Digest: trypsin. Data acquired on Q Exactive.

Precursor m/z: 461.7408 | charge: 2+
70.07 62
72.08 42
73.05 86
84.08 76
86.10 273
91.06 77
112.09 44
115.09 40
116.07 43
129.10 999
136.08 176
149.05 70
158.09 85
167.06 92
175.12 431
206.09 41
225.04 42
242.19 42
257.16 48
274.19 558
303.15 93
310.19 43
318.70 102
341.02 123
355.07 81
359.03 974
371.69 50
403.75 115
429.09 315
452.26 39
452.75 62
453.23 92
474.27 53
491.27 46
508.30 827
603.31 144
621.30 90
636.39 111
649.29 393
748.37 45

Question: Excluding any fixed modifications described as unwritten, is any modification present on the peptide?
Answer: No reportable modification.

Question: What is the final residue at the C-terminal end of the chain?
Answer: Arginine [R].

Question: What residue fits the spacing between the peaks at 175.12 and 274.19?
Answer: The two peaks differ by 99.07; this matches valine (V), residue mass 99.07.

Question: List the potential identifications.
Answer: YREAEVR
Est. probability: 99%
Not ruled out: -

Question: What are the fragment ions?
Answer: y1 at 175.12, y2 at 274.19, y4 at 474.27, y5 at 603.31, b5 at 649.29, b6 at 748.37, y1-NH3 at 158.09, y2-NH3 at 257.16, y6-NH3++ at 371.69, b2-NH3 at 303.15, a5 at 621.30, prec-NH3++ at 453.23, V immonium at 72.08, R-NH3 immonium at 112.09, Y immonium at 136.08

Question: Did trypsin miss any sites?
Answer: 1, on the C-terminal side of R2.

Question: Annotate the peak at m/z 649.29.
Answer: Ion b5 is the peak at m/z 649.29: the first 5 residues (YREAE), charge 1+.

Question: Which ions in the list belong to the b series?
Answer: b5 and b6.